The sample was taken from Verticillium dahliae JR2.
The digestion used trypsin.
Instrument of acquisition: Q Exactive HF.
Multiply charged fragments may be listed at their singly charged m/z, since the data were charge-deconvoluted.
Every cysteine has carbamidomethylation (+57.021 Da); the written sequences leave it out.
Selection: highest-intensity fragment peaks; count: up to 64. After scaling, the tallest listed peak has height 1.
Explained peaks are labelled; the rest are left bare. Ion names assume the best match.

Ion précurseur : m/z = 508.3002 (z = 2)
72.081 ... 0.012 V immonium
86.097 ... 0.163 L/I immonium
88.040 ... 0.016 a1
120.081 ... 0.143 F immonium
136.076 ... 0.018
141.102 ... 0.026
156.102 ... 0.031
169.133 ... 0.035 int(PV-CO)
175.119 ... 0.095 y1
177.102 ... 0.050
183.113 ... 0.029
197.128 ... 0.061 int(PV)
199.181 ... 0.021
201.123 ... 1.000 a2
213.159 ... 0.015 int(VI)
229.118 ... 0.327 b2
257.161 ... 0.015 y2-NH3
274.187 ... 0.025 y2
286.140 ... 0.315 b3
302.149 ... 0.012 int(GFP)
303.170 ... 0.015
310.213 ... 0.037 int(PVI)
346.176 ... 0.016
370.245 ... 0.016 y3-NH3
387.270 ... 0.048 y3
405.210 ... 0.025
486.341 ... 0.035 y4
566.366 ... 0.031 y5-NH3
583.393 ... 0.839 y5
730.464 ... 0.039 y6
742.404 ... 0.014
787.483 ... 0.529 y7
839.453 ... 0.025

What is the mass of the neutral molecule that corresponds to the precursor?
(m/z − 1.00728) × 2 = 1014.586 Da.

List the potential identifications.
1. DIGFPVIVR | 0.99

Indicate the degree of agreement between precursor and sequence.
From the calculated m/z, 508.3004, an error of -0.4 ppm follows.